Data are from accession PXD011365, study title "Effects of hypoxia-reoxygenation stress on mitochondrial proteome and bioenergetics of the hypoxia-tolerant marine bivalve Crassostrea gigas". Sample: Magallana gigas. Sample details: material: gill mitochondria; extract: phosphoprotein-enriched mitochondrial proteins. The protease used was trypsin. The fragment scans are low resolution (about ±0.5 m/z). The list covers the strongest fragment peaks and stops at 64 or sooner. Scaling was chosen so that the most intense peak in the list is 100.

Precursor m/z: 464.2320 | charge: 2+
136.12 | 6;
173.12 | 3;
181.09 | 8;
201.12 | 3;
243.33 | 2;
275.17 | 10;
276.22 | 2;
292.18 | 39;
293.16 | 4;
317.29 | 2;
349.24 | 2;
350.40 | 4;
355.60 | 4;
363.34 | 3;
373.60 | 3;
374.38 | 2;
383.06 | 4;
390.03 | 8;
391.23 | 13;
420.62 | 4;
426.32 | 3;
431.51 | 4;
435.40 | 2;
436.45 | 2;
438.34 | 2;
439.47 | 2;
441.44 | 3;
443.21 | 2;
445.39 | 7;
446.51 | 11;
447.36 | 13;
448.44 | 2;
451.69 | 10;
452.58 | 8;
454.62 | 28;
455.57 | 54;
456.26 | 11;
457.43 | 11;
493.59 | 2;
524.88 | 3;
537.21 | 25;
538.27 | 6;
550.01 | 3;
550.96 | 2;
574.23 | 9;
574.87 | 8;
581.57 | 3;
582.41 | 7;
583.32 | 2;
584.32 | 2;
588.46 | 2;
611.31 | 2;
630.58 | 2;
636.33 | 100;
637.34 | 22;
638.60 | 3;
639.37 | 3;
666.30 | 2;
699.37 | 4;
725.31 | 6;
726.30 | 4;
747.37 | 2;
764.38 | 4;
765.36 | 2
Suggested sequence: YQVFNEK (99%)
Chemical formula: C43H62N10O13
Theoretical neutral mass: 926.4498 Da
Intensity explained: 51%
Bond coverage: 3 of 6
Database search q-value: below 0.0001
Precursor neutral mass: 926.449 Da
Order taken from the database: Y1-Q2, N5-K7
Peak labels: 275.17 = b2-NH3, 292.18 = b2, 391.23 = b3, 455.57 = prec-H2O++, 537.21 = y4, 538.27 = b4, 636.33 = y5, 637.34 = y5 isotope, 747.37 = y6-NH3